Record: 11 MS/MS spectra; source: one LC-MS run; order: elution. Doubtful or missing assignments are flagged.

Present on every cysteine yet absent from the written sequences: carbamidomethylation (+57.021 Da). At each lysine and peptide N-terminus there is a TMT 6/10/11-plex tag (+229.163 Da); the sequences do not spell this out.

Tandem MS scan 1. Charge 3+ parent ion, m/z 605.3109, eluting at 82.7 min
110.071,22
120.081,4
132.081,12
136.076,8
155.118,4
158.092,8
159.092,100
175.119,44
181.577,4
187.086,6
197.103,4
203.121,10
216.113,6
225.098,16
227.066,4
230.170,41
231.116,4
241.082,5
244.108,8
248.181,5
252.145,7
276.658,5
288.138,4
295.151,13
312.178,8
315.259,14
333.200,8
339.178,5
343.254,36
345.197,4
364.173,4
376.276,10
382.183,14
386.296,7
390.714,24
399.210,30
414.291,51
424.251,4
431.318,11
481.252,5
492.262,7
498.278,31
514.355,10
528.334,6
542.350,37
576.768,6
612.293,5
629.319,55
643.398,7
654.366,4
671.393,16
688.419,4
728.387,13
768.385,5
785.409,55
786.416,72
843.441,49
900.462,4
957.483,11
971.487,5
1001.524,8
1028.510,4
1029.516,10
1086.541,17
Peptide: LAQEN[Deamidated]GWGVMVSHR
P(correct): 0.99
Mass error: -1.9 ppm; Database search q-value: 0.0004
Ions assigned: 110.071 is imm. H | 158.092 is y(1)-NH3 | 159.092 is imm. W | 175.119 is y(1) | 197.103 is internal SH-CO | 203.121 is internal VM-CO | 216.113 is internal GW-CO | 225.098 is internal SH | 230.170 is intact tag | 231.116 is internal VM | 244.108 is internal GW | 288.138 is internal GVM | 295.151 is y(2)-NH3 | 312.178 is y(2) | 315.259 is a(1) | 343.254 is b(1) | 382.183 is y(3)-NH3 | 386.296 is a(2) | 399.210 is y(3) | 414.291 is b(2) | 481.252 is y(4)-NH3 | 498.278 is y(4) | 514.355 is a(3) | 542.350 is b(3) | 612.293 is y(5)-NH3 | 629.319 is y(5) | 643.398 is a(4) | 654.366 is b(4)-NH3 | 671.393 is b(4) | 728.387 is y(6) | 768.385 is y(7)-NH3 | 785.409 is y(7) | 786.416 is b(5) | 843.441 is b(6) | 971.487 is y(8) | 1001.524 is a(7) | 1028.510 is y(9) | 1029.516 is b(7) | 1086.541 is b(8)

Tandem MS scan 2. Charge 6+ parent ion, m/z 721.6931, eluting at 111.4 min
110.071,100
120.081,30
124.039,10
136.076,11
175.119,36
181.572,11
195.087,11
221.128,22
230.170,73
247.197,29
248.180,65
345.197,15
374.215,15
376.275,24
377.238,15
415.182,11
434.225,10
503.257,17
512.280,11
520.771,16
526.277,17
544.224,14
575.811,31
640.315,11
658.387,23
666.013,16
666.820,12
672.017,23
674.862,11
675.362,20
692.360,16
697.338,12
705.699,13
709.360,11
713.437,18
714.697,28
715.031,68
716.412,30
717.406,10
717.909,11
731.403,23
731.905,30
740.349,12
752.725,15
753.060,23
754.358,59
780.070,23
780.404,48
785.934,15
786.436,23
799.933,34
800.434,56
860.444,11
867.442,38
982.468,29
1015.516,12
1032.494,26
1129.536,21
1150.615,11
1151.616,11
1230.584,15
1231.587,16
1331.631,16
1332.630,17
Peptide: DDRLGQHVPTLHPTSEELTIAGM[Oxidation]TFTTFDLGGHEQAR via the M+2 peak
P(correct): 0.95
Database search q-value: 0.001
Ions assigned: 110.071 is imm. H | 120.081 is imm. F | 175.119 is y(1) | 230.170 is intact tag | 345.197 is b(1) | 374.215 is y(3) | 415.182 is internal PTSE | 434.225 is y(8) 2+ | 503.257 is y(4) | 526.277 is b(7) 2+ | 544.224 is internal PTSEE | 575.811 is b(8) 2+ | 640.315 is y(5) | 674.862 is b(10) 2+ | 675.362 is b(10) 2+ M+1 | 697.338 is y(6) | 714.697 is b(17) 3+ | 715.031 is b(17) 3+ M+1 | 731.403 is b(11) 2+ | 731.905 is b(11) 2+ M+1 | 754.358 is y(7) | 786.436 is b(5) | 799.933 is b(12) 2+ | 800.434 is b(12) 2+ M+1 | 867.442 is y(8) | 982.468 is y(9) | 1129.536 is y(10) | 1150.615 is b(8) | 1151.616 is b(8) M+1 | 1230.584 is y(11) | 1231.587 is y(11) M+1 | 1331.631 is y(12) | 1332.630 is y(12) M+1

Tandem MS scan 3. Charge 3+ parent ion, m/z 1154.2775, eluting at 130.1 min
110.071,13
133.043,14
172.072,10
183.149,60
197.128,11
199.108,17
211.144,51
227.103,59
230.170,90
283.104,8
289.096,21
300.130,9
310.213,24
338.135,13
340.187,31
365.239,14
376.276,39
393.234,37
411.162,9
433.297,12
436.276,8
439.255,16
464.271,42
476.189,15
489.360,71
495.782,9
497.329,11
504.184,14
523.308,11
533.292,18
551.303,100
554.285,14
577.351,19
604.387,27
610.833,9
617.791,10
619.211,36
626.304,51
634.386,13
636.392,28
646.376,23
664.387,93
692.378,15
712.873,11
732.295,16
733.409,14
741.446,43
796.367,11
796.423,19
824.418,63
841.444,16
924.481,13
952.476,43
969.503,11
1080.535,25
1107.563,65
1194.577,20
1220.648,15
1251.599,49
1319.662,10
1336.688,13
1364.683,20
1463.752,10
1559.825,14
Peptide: YASICQQNGIVPIVEPEILPD[Dehydrated]GDHDLK
P(correct): 0.45
Alternative assignments: YASICQQNGIVPIVEPEILPDGD[Dehydrated]HDLK [0.45]
Same sequence; the site is what is uncertain.
Ions assigned under the best match: 110.071 is imm. H | 133.043 is imm. C(cam) | 172.072 is internal NG | 183.149 is internal PI-CO | 197.128 is internal VP | 199.108 is internal EP-CO | 211.144 is internal PI | 227.103 is internal EP | 230.170 is intact tag | 289.096 is internal CQ | 300.130 is internal QNG | 310.213 is internal IVP | 340.187 is internal PEI | 365.239 is a(1) | 376.276 is y(1) | 393.234 is b(1) | 436.276 is a(2) | 439.255 is internal PIVE | 464.271 is b(2) | 489.360 is y(2) | 504.184 is internal PD[Dehydrated]GDH | 523.308 is a(3) | 533.292 is b(3)-H2O | 551.303 is b(3) | 554.285 is y(8) 2+ | 604.387 is y(3) | 610.833 is y(9) 2+ | 619.211 is internal PD[Dehydrated]GDHD | 636.392 is a(4) | 646.376 is b(4)-H2O | 664.387 is b(4) | 741.446 is y(4) | 796.423 is a(5) | 824.418 is b(5) | 924.481 is a(6) | 952.476 is b(6) | 1080.535 is b(7) | 1107.563 is y(8) | 1194.577 is b(8) | 1220.648 is y(9) | 1251.599 is b(9) | 1336.688 is a(10) | 1364.683 is b(10) | 1463.752 is b(11) | 1559.825 is y(12)

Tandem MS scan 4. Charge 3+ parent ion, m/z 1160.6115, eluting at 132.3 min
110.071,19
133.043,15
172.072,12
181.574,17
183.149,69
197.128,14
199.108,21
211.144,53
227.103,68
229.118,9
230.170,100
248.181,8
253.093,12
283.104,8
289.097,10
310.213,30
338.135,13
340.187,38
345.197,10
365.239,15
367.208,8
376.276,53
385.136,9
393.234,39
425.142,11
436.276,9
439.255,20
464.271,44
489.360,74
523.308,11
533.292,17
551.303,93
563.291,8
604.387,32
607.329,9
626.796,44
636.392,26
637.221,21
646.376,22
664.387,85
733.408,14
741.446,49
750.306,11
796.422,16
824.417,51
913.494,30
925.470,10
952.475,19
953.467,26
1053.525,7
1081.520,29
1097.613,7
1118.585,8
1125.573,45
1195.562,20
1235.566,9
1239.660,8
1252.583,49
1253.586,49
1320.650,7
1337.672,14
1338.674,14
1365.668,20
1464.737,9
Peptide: YASICQQ[Deamidated]NGIVPIVEPEILPDGDHDLK
P(correct): 0.55
Alternative assignments: YASICQ[Deamidated]QNGIVPIVEPEILPDGDHDLK [0.30]; YASICQQN[Deamidated]GIVPIVEPEILPDGDHDLK [0.10]
Same sequence; the site is what is uncertain.
Ions assigned under the best match: 110.071 is imm. H | 133.043 is imm. C(cam) | 172.072 is internal NG | 183.149 is internal PI-CO | 197.128 is internal VP | 199.108 is internal EP-CO | 211.144 is internal PI | 227.103 is internal EP | 229.118 is internal VE | 230.170 is intact tag | 253.093 is internal DH | 289.097 is internal CQ | 310.213 is internal IVP | 340.187 is internal PEI | 365.239 is a(1) | 376.276 is y(1) | 385.136 is internal PDGD | 393.234 is b(1) | 425.142 is internal DGDH | 436.276 is a(2) | 439.255 is internal PIVE | 464.271 is b(2) | 489.360 is y(2) | 523.308 is a(3) | 533.292 is b(3)-H2O | 551.303 is b(3) | 563.291 is y(8) 2+ | 604.387 is y(3) | 636.392 is a(4) | 637.221 is internal PDGDHD | 646.376 is b(4)-H2O | 664.387 is b(4) | 741.446 is y(4) | 796.422 is a(5) | 824.417 is b(5) | 913.494 is y(6) | 952.475 is b(6) | 1053.525 is a(7) | 1081.520 is b(7) | 1125.573 is y(8) | 1195.562 is b(8) | 1235.566 is b(9)-NH3 | 1252.583 is b(9) | 1253.586 is b(9) M+1 | 1337.672 is a(10) | 1338.674 is a(10) M+1 | 1365.668 is b(10) | 1464.737 is b(11)

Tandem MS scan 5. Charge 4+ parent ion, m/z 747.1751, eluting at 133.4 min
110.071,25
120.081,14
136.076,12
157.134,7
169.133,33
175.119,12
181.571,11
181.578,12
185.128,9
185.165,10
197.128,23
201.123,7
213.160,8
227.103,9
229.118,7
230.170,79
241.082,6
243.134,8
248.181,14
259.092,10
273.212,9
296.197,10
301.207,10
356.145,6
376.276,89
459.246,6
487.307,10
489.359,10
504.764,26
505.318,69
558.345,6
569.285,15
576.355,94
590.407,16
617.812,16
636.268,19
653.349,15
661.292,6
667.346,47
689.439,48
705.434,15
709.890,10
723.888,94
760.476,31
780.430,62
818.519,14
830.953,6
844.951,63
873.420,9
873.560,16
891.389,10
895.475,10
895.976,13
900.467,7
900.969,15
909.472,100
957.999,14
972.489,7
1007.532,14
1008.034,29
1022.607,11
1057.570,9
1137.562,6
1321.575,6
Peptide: AW[Oxidation]RHPDEPVLLEEPVVLALAEK
P(correct): 0.60
Alternative assignments: AWRHP[Oxidation]DEPVLLEEPVVLALAEK [0.05]; AWRH[Oxidation]PDEPVLLEEPVVLALAEK [0.05]
Same sequence; the site is what is uncertain.
Ions assigned under the best match: 110.071 is imm. H | 157.134 is internal LA-CO | 169.133 is internal PV-CO | 185.128 is internal LA | 185.165 is internal VL-CO | 197.128 is internal PV | 213.160 is internal VL | 227.103 is internal EP | 230.170 is intact tag | 241.082 is internal EE-H2O | 243.134 is internal LE | 259.092 is internal EE | 273.212 is a(1) | 296.197 is internal PVV | 301.207 is b(1) | 356.145 is internal EEP | 376.276 is y(1) | 487.307 is y(2)-H2O | 504.764 is b(6) 2+ | 505.318 is y(2) | 558.345 is y(3)-H2O | 569.285 is b(7) 2+ | 576.355 is y(3) | 617.812 is b(8) 2+ | 667.346 is b(9) 2+ | 689.439 is y(4) | 723.888 is b(10) 2+ | 760.476 is y(5) | 780.430 is b(11) 2+ | 844.951 is b(12) 2+ | 873.560 is y(6) | 900.467 is b(13)-H2O 2+ | 909.472 is b(13) 2+ | 957.999 is b(14) 2+ | 1007.532 is b(15) 2+ | 1008.034 is b(15) 2+ M+1 | 1137.562 is b(7)

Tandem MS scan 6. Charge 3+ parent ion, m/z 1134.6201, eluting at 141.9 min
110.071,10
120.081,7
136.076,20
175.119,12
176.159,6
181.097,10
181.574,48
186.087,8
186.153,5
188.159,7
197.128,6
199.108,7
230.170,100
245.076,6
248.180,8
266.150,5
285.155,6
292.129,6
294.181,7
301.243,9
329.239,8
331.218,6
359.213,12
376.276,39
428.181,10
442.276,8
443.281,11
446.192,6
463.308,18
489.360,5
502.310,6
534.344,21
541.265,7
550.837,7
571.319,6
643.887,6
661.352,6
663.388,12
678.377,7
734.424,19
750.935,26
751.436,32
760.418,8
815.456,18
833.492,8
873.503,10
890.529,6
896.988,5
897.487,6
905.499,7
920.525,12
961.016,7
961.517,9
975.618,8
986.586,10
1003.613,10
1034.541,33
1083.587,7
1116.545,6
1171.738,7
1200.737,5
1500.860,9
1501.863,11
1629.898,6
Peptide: EYRVILPVSVDEYQVGQLYSVAEASK via the M+1 peak
P(correct): 0.99
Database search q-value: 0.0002
Ions assigned: 136.076 is imm. Y | 186.087 is internal GQ | 197.128 is internal PV | 230.170 is intact tag | 245.076 is internal DE | 285.155 is internal QVG | 292.129 is internal YQ | 331.218 is a(1) | 359.213 is b(1) | 376.276 is y(1) | 463.308 is y(2) | 502.310 is b(6) 2+ | 534.344 is y(3) | 550.837 is b(7) 2+ | 643.887 is b(9) 2+ | 661.352 is b(3)-NH3 | 663.388 is y(4) | 678.377 is b(3) | 734.424 is y(5) | 750.935 is b(11) 2+ | 751.436 is b(11) 2+ M+1 | 760.418 is b(4)-NH3 | 815.456 is b(12) 2+ | 833.492 is y(6) | 873.503 is b(5)-NH3 | 890.529 is b(5) | 896.988 is b(13) 2+ | 897.487 is b(13) 2+ M+1 | 920.525 is y(7) | 961.016 is b(14) 2+ | 961.517 is b(14) 2+ M+1 | 975.618 is a(6) | 986.586 is b(6)-NH3 | 1003.613 is b(6) | 1083.587 is y(8) | 1500.860 is b(11) | 1501.863 is b(11) M+1 | 1629.898 is b(12)

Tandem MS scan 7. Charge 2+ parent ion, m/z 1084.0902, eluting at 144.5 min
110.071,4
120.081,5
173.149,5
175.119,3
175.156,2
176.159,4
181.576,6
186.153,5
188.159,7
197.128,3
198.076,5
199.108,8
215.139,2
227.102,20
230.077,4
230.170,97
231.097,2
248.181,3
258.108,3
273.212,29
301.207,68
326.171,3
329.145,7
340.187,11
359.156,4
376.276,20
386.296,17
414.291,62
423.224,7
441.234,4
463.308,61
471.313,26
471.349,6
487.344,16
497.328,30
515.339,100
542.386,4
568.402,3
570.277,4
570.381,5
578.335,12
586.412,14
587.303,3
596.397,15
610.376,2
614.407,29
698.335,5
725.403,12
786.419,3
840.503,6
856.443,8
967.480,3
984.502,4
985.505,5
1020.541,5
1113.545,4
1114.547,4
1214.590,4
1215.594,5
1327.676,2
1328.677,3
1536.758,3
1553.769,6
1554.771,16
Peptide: ALTVPELTQ[Deamidated]QMFDSK
P(correct): 0.98
Mass error: +0.5 ppm; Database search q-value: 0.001
Ions assigned: 120.081 is imm. F | 197.128 is internal VP | 199.108 is internal PE-CO | 215.139 is internal LT | 227.102 is internal PE | 230.170 is intact tag | 231.097 is internal TQ[Deamidated] | 258.108 is internal Q[Deamidated]Q | 273.212 is a(1) | 301.207 is b(1) | 326.171 is internal VPE | 340.187 is internal PEL | 359.156 is internal TQ[Deamidated]Q | 376.276 is y(1) | 386.296 is a(2) | 414.291 is b(2) | 441.234 is internal PELT | 463.308 is y(2) | 487.344 is a(3) | 497.328 is b(3)-H2O | 515.339 is b(3) | 570.277 is internal PELTQ[Deamidated] | 578.335 is y(3) | 586.412 is a(4) | 596.397 is b(4)-H2O | 614.407 is b(4) | 698.335 is internal PELTQ[Deamidated]Q | 725.403 is y(4) | 840.503 is b(6) | 856.443 is y(5) | 967.480 is y(6)-NH3 | 984.502 is y(6) | 985.505 is y(6) M+1 | 1113.545 is y(7) | 1114.547 is y(7) M+1 | 1214.590 is y(8) | 1215.594 is y(8) M+1 | 1327.676 is y(9) | 1328.677 is y(9) M+1 | 1536.758 is y(11)-NH3 | 1553.769 is y(11)

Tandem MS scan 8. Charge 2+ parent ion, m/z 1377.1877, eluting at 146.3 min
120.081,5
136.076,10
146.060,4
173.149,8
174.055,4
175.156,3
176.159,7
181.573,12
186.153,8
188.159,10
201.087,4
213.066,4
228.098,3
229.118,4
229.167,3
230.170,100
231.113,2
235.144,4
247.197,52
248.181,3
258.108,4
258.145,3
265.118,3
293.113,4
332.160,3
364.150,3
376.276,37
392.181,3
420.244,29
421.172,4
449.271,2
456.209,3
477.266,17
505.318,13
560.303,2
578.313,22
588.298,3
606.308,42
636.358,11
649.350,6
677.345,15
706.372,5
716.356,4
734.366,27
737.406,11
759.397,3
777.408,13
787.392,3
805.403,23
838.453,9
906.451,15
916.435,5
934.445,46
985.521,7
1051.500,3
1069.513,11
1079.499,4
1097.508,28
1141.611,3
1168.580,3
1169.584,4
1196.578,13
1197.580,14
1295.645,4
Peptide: W[Trp->Kynurenin]GEAGAEYVVESTGVFTTMEK
P(correct): 0.90
Mass error: -2.3 ppm; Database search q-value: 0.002
Ions assigned: 120.081 is imm. F | 136.076 is imm. Y | 201.087 is internal EA | 229.118 is internal VE | 230.170 is intact tag | 258.108 is internal GEA | 258.145 is internal TGV | 265.118 is internal EY-CO | 293.113 is internal EY | 364.150 is internal AEY | 376.276 is y(1) | 392.181 is internal EYV | 420.244 is b(1) | 421.172 is internal GAEY | 449.271 is a(2) | 477.266 is b(2) | 505.318 is y(2) | 578.313 is a(3) | 588.298 is b(3)-H2O | 606.308 is b(3) | 636.358 is y(3) | 649.350 is a(4) | 677.345 is b(4) | 706.372 is a(5) | 716.356 is b(5)-H2O | 734.366 is b(5) | 737.406 is y(4) | 777.408 is a(6) | 787.392 is b(6)-H2O | 805.403 is b(6) | 838.453 is y(5) | 906.451 is a(7) | 916.435 is b(7)-H2O | 934.445 is b(7) | 985.521 is y(6) | 1069.513 is a(8) | 1079.499 is b(8)-H2O | 1097.508 is b(8) | 1141.611 is y(8) | 1168.580 is a(9) | 1169.584 is a(9) M+1 | 1196.578 is b(9) | 1197.580 is b(9) M+1 | 1295.645 is b(10)

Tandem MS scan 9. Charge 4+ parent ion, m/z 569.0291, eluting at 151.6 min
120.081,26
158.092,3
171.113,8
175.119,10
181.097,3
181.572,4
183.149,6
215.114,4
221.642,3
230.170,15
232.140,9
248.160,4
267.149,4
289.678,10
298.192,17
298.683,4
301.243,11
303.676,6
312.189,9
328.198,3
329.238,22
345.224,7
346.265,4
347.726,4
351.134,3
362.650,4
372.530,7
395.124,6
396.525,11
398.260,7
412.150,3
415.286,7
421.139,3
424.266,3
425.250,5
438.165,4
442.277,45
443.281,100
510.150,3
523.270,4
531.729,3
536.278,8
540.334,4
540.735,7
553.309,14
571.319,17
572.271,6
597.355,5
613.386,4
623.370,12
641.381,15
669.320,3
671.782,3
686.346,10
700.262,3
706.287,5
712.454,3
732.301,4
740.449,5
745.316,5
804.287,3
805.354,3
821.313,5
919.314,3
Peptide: VNPTVFFDITADDEPLGR with a calcium ion in place of two protons (+37.947 Da); the site is not settled
P(correct): 0.90
Ions assigned: 120.081 is imm. F | 158.092 is y(1)-NH3 | 171.113 is internal LG | 175.119 is y(1) | 215.114 is y(2)-NH3 | 221.642 is y(4) 2+ | 230.170 is intact tag | 232.140 is y(2) | 301.243 is a(1) | 328.198 is y(3)-NH3 | 329.238 is b(1) | 345.224 is y(3) | 415.286 is a(2) | 424.266 is y(4)-H2O | 425.250 is y(4)-NH3 | 442.277 is y(4) | 443.281 is b(2) | 540.334 is b(3) | 553.309 is y(5)-H2O | 571.319 is y(5) | 613.386 is a(4) | 623.370 is b(4)-H2O | 641.381 is b(4) | 669.320 is y(6)-NH3 | 686.346 is y(6) | 712.454 is a(5) | 740.449 is b(5) | 821.313 is y(7)-H2O

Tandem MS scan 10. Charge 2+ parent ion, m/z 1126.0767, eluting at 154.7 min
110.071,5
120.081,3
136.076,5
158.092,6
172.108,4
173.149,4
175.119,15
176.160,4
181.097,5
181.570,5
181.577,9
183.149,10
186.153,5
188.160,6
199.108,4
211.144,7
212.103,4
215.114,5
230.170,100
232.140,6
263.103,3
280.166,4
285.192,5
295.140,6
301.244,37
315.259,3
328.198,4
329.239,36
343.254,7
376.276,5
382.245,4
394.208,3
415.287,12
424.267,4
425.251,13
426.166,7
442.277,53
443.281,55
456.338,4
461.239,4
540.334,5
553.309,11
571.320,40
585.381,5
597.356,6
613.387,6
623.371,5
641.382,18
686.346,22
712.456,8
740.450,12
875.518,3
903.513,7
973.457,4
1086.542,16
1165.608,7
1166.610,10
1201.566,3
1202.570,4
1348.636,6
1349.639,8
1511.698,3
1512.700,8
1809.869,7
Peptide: no confident match

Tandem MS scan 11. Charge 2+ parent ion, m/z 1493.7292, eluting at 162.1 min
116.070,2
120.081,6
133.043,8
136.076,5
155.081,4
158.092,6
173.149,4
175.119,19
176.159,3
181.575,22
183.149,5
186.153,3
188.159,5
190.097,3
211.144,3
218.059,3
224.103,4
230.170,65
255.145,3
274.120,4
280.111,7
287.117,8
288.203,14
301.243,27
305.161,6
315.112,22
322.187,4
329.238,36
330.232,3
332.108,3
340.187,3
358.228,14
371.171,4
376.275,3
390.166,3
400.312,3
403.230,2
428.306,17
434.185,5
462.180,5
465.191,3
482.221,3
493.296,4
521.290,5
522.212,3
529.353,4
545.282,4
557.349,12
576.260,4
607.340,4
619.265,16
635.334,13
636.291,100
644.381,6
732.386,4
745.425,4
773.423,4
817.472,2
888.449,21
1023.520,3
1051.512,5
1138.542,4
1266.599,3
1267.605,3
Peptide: VVESEDYSQQLEIVCLIDPGCFR via the M+1 peak
P(correct): 0.99
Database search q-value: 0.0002
Ions assigned: 120.081 is imm. F | 133.043 is imm. C(cam) | 136.076 is imm. Y | 155.081 is internal PG | 158.092 is y(1)-NH3 | 175.119 is y(1) | 218.059 is internal GC | 230.170 is intact tag | 274.120 is internal CL | 301.243 is a(1) | 305.161 is y(2)-NH3 | 315.112 is internal PGC | 322.187 is y(2) | 329.238 is b(1) | 332.108 is internal SED | 400.312 is a(2) | 428.306 is b(2) | 462.180 is internal PGCF | 465.191 is y(3)-NH3 | 482.221 is y(3) | 522.212 is y(4)-NH3 | 529.353 is a(3) | 557.349 is b(3) | 619.265 is y(5)-NH3 | 636.291 is y(5) | 644.381 is b(4) | 745.425 is a(5) | 773.423 is b(5) | 888.449 is b(6) | 1023.520 is a(7) | 1051.512 is b(7) | 1138.542 is b(8) | 1266.599 is b(9) | 1267.605 is b(9) M+1

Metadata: This one is from Mus musculus. Conditions of this sample: strain: C57BL/6J background; material: hippocampus; time: postnatal day 20; extract: total proteome (phospho-enrichment flow-through), high-pH reversed-phase fraction; tmt mix: 5 control and 5 Ndr1/2 double knockout hippocampi; fraction: high-pH fraction 4. Proteins were cut into peptides with trypsin. For these measurements the instrument was Orbitrap Eclipse and fragmentation was done by HCD.